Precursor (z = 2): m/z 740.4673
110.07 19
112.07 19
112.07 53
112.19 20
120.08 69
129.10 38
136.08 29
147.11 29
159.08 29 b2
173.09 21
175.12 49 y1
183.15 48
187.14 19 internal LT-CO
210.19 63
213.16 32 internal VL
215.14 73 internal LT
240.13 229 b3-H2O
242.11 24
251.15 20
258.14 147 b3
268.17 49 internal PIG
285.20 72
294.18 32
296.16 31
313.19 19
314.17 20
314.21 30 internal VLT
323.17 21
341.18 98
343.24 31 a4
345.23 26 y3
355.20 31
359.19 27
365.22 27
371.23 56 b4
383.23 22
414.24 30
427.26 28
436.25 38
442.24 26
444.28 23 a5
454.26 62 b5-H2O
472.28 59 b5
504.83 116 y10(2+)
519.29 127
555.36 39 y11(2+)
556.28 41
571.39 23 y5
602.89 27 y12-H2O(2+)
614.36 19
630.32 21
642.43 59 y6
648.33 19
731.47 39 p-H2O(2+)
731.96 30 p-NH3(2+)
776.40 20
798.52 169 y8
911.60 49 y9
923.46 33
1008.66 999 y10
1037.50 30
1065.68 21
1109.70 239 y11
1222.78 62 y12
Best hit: ASVLTPIGVALIGLR
Match confidence: 0.99
Modifications: none
Calculated monoisotopic mass: 1478.9184 Da
Share of listed intensity explained: 68%
Bonds covered: 10 of 14
Protein match: GreA/GreB family elongation factor (Pden_4724, A1BB91)
Organism: Paracoccus denitrificans
Measured neutral mass: 1478.920 Da

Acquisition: The sample material stems from Paracoccus denitrificans SD1. Cell pellets lysed in detergent with heat and sonication, reduced (TCEP), alkylated (iodoacetamide), SP3 cleanup and tryptic digest, C18 desalting; nanoLC C18 reversed-phase, Orbitrap, data-independent acquisition. The sample: material: cells. The proteins underwent trypsin digestion. Note that the data were acquired on Orbitrap Exploris 480 with HCD fragmentation.